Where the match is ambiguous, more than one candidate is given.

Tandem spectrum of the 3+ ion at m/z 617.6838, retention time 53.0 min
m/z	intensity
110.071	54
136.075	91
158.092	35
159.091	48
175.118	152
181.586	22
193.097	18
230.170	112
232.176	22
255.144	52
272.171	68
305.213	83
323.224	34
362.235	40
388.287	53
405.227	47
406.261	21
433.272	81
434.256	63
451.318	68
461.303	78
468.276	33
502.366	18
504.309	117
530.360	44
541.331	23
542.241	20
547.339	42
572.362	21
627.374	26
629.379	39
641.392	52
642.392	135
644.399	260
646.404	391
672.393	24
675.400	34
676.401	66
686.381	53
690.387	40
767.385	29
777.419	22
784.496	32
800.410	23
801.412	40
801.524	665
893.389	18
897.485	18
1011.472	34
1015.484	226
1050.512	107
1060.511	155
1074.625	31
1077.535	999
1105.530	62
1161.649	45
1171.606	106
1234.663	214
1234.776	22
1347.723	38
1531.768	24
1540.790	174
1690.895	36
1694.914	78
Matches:
1. [TMTpro]-GAAWSGTDPK[TMTpro]PR (very strong)
Precursor error: -0.0 ppm; Intensity explained: 28%; Protein's organism: Mus musculus; Observed mass: 1850.030 Da
Peak assignments: 158.092 is y1-NH3 | 159.091 is Imm-W | 175.118 is y1 | 255.144 is y2-NH3 | 272.171 is y2 | 305.213 is intact tag | 362.235 is b1 | 433.272 is b2 | 504.309 is b3 | 690.387 is b4 | 777.419 is b5 | 784.496 is y4-NH3 | 801.524 is y4 | 1050.512 is b8 | 1074.625 is y7 | 1161.649 is y8 | 1347.723 is y9

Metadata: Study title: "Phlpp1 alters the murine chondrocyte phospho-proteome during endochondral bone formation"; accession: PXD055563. The sample was prepared from Mus musculus. Experimental condition: material: chondrocytes; extract: total protein (unenriched); fraction: 10. Protease for the digest: trypsin. Recorded on Orbitrap Fusion Lumos.